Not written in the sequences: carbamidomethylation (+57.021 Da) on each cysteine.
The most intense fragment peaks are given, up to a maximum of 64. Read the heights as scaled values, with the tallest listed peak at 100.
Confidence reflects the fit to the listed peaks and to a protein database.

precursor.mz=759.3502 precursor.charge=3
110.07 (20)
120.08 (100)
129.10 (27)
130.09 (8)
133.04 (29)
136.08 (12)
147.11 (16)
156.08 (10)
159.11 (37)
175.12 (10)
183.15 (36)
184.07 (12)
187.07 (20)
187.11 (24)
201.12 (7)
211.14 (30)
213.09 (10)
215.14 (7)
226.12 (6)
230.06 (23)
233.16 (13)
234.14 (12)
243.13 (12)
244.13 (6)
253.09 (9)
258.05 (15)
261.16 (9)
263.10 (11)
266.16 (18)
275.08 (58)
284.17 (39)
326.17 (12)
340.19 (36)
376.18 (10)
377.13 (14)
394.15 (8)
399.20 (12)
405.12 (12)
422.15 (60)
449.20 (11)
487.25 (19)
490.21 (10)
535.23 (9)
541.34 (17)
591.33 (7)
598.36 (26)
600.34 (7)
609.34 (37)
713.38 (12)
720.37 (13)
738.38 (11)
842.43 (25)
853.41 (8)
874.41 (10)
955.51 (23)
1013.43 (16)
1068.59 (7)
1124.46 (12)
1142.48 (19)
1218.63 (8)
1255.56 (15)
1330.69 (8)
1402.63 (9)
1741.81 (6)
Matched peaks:
- y1, 147.11
- y2, 284.17
- y3, 399.20
- y5, 609.34
- y6, 738.38
- y7, 853.41
- y8, 1013.43
- y9, 1142.48
- y10, 1255.56
- y11, 1402.63
- y14, 1741.81
- b2, 275.08
- b3, 422.15
- b4, 535.23
- b7, 874.41
- y1-H2O, 129.10
- y1-NH3, 130.09
- y2-H2O, 266.16
- y5-H2O, 591.33
- y6-H2O, 720.37
- y9-H2O, 1124.46
- b2-NH3, 258.05
- b3-NH3, 405.12
- a1, 133.04
- a3, 394.15
- int(LP-CO), 183.15
- int(LP), 211.14
- int(LE-CO), 215.14
- int(FL-CO), 233.16
- int(LE), 243.13
- int(DH), 253.09
- int(FL), 261.16
- int(PID), 326.17
- int(PLE), 340.19
- int(PLEF), 487.25
- int(PLEFL), 600.34
- immonium H, 110.07
- immonium F, 120.08
Best match: CNFLPLEFLECDEPIDHK (0.99)
Modifications: only the fixed ones; Calculated mass: 2275.0289 Da; Explained intensity: 68%; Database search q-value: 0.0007; Measured neutral mass: 2275.029 Da; Order not fixed by the main ion series: C1-N2, P5-E7, P14-I15

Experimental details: The study covers Spodoptera frugiperda and Trichoplusia ni. The sample: strain: Sf21; material: cells; extract: tryptic peptides, high pH reversed-phase prefractionated; method: MaxQuant Andromeda peak list, HCD FTMS. Enzyme: trypsin. Processing: isotope clusters collapsed and converted to charge 1; other peaks left as measured.